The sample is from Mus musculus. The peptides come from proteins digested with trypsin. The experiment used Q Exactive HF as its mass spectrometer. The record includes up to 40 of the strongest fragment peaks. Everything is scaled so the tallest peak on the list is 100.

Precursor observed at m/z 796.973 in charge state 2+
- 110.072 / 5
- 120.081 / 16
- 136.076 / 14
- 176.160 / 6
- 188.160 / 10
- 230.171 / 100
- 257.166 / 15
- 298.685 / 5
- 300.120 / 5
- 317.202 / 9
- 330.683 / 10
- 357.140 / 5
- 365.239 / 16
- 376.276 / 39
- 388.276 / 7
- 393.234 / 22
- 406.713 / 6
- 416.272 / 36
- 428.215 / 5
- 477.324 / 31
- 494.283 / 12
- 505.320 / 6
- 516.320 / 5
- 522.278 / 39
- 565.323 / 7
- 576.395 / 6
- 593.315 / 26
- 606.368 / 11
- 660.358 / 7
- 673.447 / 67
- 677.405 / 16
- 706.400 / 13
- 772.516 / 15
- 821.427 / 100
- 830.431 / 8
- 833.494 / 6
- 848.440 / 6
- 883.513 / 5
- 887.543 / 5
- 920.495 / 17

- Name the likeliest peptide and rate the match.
  (tmt)-YEALDVPVTK(tmt)
Certainty: secure

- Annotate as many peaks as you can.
  136.076 immonium Y; 230.171 tag ion; 365.239 a1; 376.276 y1; 393.234 b1; 477.324 y2; 494.283 a2; 522.278 b2; 565.323 a3; 576.395 y3; 593.315 b3; 673.447 y4; 706.400 b4; 772.516 y5; 821.427 b5; 887.543 y6; 920.495 b6

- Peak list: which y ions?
  y1, y2, y3, y4, y5 and y6.